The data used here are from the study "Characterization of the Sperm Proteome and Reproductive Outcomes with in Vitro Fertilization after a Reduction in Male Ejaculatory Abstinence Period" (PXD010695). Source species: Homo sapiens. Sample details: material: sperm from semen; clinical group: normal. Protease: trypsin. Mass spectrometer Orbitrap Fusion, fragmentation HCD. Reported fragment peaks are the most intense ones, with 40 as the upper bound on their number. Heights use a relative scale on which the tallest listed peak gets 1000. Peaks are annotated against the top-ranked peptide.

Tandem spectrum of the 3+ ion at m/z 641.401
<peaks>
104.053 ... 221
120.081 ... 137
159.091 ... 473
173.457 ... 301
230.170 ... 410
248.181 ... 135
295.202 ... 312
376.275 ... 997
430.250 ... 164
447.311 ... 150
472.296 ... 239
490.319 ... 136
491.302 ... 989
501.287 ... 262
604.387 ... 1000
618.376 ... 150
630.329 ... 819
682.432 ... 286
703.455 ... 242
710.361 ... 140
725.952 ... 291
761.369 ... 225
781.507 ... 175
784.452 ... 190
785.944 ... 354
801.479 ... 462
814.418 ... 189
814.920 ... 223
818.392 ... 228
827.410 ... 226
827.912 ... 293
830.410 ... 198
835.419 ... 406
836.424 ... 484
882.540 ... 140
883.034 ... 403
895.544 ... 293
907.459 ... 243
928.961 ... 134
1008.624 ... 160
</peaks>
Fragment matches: 230.170 intact tag | 295.202 y3++ | 472.296 b2 | 682.432 b4 | 725.952 y11++ | 781.507 b5 | 784.452 y5-NH3 | 801.479 y5 | 895.544 b6 | 1008.624 b7
Proposed peptide: (tmt)-LEPIVNLLPDK(tmt)GR, 0.99
Modified residues: a TMT 6/10/11-plex tag on the N-terminus and a TMT 6/10/11-plex tag on K11
Monoisotopic mass: 1921.1766 Da
Share of listed intensity explained: 22%
From protein: Regulator of MON1-CCZ1 complex (RMC1, Q96DM3)
Location: 363-375
Organism: Homo sapiens
Observed mass: 1921.181 Da